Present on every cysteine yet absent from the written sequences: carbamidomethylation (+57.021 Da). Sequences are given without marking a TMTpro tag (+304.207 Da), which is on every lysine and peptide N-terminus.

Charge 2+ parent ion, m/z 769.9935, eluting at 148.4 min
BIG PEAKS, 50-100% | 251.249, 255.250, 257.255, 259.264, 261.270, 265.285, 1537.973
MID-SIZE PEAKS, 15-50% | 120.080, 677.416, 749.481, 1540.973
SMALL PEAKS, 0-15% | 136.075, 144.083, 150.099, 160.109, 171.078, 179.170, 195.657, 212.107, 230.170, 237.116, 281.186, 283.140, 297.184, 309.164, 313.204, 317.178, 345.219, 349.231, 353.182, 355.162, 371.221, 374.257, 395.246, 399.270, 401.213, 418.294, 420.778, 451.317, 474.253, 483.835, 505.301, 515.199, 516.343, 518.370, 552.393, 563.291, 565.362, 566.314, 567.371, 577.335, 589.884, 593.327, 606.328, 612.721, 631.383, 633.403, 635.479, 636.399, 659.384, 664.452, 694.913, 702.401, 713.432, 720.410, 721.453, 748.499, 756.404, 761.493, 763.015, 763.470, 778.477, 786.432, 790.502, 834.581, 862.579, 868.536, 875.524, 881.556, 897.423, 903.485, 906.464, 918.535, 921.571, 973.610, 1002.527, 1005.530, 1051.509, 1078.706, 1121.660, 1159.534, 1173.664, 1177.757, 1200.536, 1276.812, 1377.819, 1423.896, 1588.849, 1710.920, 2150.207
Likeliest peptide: IFALIPEK
Reliability: probable
Mods: only the fixed ones; Formula: C62[13C]14H125N11[15N]4O17; Theoretical neutral mass: 1537.9729 Da; Matched intensity: 10%; Bonds covered: 6 of 7; From protein: Small ribosomal subunit protein mS39 (Ptcd3, A0A8C2LV87); Observed mass: 1537.972 Da; Stretches of unproven order: P6-E7
Annotated peaks: 120.08: imm F, 418.29: b1+, 451.32: y1+, 565.36: b2+, 636.40: b3+, 677.42: y3+, 749.48: b4+, 790.50: y4+, 862.58: b5+

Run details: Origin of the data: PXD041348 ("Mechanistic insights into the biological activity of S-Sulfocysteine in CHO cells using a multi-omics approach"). The sample was obtained from Cricetulus griseus. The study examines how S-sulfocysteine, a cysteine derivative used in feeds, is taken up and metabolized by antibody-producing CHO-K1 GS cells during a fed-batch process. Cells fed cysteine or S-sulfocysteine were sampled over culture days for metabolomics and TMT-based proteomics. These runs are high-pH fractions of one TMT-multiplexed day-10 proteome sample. Recorded for this sample: run type: fraction series; strain: CHO-K1 GS; material: cells; extract: tryptic peptides, high pH reversed-phase fraction; fraction: fraction 4. Digestion was done with trypsin. Note that the instrument was timsTOF Pro.